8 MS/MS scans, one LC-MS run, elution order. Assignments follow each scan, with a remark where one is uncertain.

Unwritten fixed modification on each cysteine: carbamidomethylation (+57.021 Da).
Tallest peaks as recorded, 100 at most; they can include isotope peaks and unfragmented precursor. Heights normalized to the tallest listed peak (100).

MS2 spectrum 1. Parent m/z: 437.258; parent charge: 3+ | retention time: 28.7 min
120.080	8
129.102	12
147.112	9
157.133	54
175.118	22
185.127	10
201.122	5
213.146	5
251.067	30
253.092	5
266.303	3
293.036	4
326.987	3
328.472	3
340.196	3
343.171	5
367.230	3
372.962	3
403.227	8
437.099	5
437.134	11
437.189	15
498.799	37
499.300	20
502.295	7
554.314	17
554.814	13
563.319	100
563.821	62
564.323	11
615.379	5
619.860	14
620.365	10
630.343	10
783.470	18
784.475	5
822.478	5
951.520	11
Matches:
- ALEGRPALVLDR, 99%
Backbone bonds with an ion: 8 of 11
Protein's organism: Mycolicibacterium smegmatis
Neutral mass: 1308.752 Da
Residues whose order the peaks leave open: G4-R5, P6-A7, L10-D11
Peaks accounted for:
563.319  y10++
563.821  y10++ 13C
157.133  a2
498.799  y9++
175.118  y1
499.300  y9++ 13C
783.470  y7
554.314  y10-H2O++
619.860  y11++
554.814  y10-H2O++ 13C
564.323  y10++ 13C2
185.127  b2
620.365  y11++ 13C
403.227  y3
502.295  y4
343.171  internal EGR
784.475  y7 13C
615.379  y5

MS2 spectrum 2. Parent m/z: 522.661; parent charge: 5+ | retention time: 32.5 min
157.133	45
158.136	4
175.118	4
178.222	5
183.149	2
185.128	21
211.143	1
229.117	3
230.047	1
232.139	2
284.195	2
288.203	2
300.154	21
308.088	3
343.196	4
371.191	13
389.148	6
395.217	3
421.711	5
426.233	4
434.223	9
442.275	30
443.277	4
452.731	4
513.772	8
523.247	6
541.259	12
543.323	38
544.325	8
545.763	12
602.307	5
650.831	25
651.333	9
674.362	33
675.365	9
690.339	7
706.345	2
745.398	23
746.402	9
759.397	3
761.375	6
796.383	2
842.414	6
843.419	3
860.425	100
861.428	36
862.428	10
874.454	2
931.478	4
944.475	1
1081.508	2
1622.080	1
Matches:
- PAKTDPADLGDVEPLADDTASQARR, 90%
Backbone bonds with an ion: 8 of 24
Protein's organism: Mycolicibacterium smegmatis
Neutral mass: 2608.269 Da
Residues whose order the peaks leave open: P1-D8, L9-D11, V12-E13, A16-D17, T19-R24
Peaks accounted for:
650.831  y12++
545.763  y10++
541.259  b11++
651.333  y12++ 13C
434.223  y12+++
602.307  y11++
175.118  y1
452.731  y8++
395.217  y7++
706.345  y13-H2O++
796.383  b8
1081.508  b11
Likely also present: AIDAMTPIGR (2+, m/z 522.78): b2 185.128, y2 232.139, b3 300.154, b4 371.191, y4 442.275, y5 543.323, y6 674.362, y7 745.398, y8 860.425

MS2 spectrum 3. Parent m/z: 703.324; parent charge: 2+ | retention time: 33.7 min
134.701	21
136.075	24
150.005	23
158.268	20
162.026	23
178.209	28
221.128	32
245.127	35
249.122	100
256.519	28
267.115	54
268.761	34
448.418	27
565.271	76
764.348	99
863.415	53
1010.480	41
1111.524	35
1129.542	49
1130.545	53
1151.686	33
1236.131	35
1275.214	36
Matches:
- MYTFVTSQDGTR, 90%
Backbone bonds with an ion: 4 of 11
Protein's organism: Mycolicibacterium smegmatis
Neutral mass: 1404.633 Da
Residues whose order the peaks leave open: M1-Y2, T6-R12
Peaks accounted for:
764.348  y7
267.115  a2
863.415  y8
1010.480  y9
1111.524  y10
136.075  Imm-Y

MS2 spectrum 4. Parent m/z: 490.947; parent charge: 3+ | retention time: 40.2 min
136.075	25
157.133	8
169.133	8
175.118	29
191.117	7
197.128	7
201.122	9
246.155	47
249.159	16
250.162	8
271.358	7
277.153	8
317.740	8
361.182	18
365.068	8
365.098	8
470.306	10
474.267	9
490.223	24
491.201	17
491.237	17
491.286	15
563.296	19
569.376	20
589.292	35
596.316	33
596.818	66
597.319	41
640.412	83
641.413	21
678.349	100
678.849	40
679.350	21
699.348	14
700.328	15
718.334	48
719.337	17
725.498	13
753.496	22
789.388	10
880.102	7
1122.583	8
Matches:
- LRSLVAIEDLDAR, 99%
Backbone bonds with an ion: 9 of 12
Protein's organism: Mycolicibacterium smegmatis
Neutral mass: 1469.819 Da
Residues whose order the peaks leave open: L1-L4
Peaks accounted for:
640.412  b6
718.334  y6
246.155  y2
589.292  y5
175.118  y1
753.496  b7
641.413  b6 13C
569.376  b5
361.182  y3
719.337  y6 13C
700.328  y6-H2O
725.498  a7
470.306  b4
474.267  y4
201.122  internal SL

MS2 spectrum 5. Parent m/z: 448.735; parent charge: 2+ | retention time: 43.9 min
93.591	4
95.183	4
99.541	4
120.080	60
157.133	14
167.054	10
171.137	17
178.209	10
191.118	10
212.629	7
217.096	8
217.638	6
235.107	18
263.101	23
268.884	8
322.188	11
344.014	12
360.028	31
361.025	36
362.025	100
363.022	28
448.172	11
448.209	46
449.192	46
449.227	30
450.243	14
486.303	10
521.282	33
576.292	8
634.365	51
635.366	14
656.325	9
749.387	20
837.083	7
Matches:
- FDLAQFR, 98%
Backbone bonds with an ion: 4 of 6
Protein's organism: Mycolicibacterium smegmatis
Neutral mass: 895.455 Da
Residues whose order the peaks leave open: A4-Q5, F6-R7
Peaks accounted for:
120.080  Imm-F
634.365  y5
521.282  y4
263.101  b2
749.387  y6
235.107  a2
635.366  y5 13C
322.188  y2

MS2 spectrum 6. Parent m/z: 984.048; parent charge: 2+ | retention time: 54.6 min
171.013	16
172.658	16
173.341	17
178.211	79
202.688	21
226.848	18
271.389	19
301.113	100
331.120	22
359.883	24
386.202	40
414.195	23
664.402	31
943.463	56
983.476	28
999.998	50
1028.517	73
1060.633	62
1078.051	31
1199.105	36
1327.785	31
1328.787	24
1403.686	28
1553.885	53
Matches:
- GENIPEPGIPESFKVLLK, 60%
Neutral mass: 1966.081 Da
Peaks accounted for:
301.113  b3
1060.633  y9
1553.885  y14
386.202  a4
664.402  y12++
1327.785  y12
1328.787  y12 13C
414.195  b4

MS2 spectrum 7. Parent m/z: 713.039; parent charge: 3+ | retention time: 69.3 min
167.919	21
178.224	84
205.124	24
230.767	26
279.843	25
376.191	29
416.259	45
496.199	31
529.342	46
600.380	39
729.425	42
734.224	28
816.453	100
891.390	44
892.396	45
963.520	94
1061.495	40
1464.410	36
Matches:
- QDPHGEAGVVAIFSEALLAGR, 90%
Backbone bonds with an ion: 8 of 20
Protein's organism: Mycolicibacterium smegmatis
Neutral mass: 2136.095 Da
Residues whose order the peaks leave open: Q1-V9, V10-A11, L18-R21
Peaks accounted for:
816.453  y8
963.520  y9
529.342  y5
416.259  y4
892.396  b9 13C
891.390  b9
729.425  y7
1061.495  b11
600.380  y6

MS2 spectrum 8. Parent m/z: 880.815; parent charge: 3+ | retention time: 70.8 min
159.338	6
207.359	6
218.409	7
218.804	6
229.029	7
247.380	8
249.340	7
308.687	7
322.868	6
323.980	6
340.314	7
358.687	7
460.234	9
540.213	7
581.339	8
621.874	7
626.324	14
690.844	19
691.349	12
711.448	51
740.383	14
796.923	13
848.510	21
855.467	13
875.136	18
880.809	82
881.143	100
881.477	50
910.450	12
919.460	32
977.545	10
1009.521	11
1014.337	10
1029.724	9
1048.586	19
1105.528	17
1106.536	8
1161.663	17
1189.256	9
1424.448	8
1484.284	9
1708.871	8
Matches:
- QRPQVWDVLEEVIAEHPVLLNR, 90%
Backbone bonds with an ion: 9 of 21
Protein's organism: Mycolicibacterium smegmatis
Neutral mass: 2639.423 Da
Residues whose order the peaks leave open: Q1-D7, L9-E10, P17-R22
Peaks accounted for:
881.143  precursor+++ 13C
880.809  precursor+++
711.448  y6
881.477  precursor+++ 13C2
848.510  y7
690.844  b11++
1048.586  y9
875.136  precursor-NH3+++
1161.663  y10
740.383  b12++
626.324  b10++
796.923  b13++
910.450  b7
691.349  b11++ 13C
1009.521  b8
977.545  y8
581.339  y10++
621.874  y11-H2O++

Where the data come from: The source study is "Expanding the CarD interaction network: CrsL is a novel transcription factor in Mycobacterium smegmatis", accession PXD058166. Species sampled: Mycolicibacterium smegmatis. Protease used: trypsin. Acquired on Orbitrap Fusion Lumos with HCD.